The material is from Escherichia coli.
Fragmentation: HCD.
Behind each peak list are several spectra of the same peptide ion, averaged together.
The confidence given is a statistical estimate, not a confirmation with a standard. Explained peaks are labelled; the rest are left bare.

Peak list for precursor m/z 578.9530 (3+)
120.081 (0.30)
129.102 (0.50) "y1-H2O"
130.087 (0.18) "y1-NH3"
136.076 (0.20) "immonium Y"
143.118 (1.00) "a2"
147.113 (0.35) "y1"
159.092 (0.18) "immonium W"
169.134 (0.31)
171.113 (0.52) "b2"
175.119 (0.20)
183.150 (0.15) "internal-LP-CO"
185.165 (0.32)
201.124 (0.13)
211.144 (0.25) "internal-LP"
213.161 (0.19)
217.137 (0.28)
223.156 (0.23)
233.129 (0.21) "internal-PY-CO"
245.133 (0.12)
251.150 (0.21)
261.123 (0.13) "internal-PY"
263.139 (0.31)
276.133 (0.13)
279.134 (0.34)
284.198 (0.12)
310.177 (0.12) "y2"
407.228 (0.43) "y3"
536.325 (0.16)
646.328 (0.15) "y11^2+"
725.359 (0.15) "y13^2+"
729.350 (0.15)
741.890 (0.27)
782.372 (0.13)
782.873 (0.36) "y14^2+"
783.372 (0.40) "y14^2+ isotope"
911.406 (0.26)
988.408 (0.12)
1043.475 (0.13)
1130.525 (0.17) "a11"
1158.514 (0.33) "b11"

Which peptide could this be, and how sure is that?
AVDSAWEGRADGLPYK
Probability: 0.99
Not ruled out: none close

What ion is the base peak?
m/z 143.118 corresponds to a2, i.e. the first 2 residues (AV), charge 1+, minus CO.